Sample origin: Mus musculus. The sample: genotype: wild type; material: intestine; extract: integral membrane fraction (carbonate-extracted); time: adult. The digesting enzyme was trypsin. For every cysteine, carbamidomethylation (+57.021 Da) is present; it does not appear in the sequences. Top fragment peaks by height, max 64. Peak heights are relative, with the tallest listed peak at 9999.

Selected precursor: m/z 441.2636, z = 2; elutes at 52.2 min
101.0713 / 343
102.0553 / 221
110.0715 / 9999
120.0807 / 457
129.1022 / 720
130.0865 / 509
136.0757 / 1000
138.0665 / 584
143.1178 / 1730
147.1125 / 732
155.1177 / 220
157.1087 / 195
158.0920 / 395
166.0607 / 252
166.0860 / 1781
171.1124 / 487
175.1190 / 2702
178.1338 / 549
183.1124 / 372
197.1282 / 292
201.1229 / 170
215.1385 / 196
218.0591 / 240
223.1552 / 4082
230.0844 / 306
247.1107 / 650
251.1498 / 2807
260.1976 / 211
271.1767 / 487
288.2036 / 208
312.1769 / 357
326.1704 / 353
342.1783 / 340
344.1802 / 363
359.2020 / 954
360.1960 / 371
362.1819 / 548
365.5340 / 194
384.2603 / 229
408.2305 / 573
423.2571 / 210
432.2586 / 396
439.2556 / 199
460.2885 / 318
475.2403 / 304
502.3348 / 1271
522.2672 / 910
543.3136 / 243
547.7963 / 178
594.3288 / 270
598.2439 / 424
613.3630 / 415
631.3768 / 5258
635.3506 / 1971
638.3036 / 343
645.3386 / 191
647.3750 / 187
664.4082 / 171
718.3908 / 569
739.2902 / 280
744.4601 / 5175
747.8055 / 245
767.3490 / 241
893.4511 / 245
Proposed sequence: HLETLIR
Reliability: 99%
Other possibilities: none
Modifications: none
Molecular formula: C39H68N12O11
Calculated mass: 880.5131 Da
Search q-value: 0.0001
Source protein: Exocyst complex component 3-like protein 4 (Exoc3l4, Q6DIA2)
Position in protein: 649-655
Protein's organism: Mus musculus
Residues the ladder does not order: T4-L5
Explained peaks:
  175.1190 y1+
  288.2036 y2+
  502.3348 y4+
  631.3768 y5+
  744.4601 y6+
  251.1498 b2+
  594.3288 b5+
  157.1087 y1-H2O+
  158.0920 y1-NH3+
  271.1767 y2-NH3+
  384.2603 y3-NH3+
  613.3630 y5-H2O+
  362.1819 b3-H2O+
  223.1552 a2+
  432.2586 p-H2O++
  197.1282 TL-H2O internal
  215.1385 TL internal
  326.1704 LET-H2O internal
  344.1802 LET internal
  102.0553 Imm-E
  110.0715 Imm-H